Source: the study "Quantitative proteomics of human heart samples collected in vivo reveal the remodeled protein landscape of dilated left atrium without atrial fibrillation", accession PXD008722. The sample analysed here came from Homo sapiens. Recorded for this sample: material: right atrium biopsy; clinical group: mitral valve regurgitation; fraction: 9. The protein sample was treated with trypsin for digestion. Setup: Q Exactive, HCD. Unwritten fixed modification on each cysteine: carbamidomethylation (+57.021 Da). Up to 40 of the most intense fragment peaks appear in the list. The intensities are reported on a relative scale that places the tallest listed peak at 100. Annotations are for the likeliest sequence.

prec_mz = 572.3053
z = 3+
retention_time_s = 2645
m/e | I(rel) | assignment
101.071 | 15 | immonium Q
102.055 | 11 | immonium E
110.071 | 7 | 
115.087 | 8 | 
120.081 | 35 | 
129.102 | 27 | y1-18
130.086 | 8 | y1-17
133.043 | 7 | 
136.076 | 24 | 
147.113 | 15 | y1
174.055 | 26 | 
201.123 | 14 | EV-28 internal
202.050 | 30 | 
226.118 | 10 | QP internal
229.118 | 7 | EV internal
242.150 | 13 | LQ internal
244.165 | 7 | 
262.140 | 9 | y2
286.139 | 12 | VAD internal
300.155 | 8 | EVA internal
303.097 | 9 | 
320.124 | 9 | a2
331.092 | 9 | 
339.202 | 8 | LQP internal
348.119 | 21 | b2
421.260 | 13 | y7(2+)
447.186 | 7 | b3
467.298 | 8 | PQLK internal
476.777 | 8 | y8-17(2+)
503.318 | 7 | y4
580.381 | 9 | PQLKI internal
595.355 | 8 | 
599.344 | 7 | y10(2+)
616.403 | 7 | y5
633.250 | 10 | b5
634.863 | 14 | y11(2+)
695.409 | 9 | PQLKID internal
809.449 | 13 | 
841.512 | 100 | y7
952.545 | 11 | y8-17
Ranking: {"W[Dioxidation]EVADLQPQLKIDK": "high, 90%"}
Modifications: dioxidation on W1 | Calculated monoisotopic mass: 1713.8938 Da | Mass error: +0.2 ppm | Cleavages seen: 9 of 13 | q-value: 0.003 | Protein match: Cytochrome b-c1 complex subunit 2, mitochondrial (UQCRC2, P22695) | Location: 149-162 | Taxon: Homo sapiens | Order taken from the database: W1-E2, L6-Q7, P8-Q9, K11-I12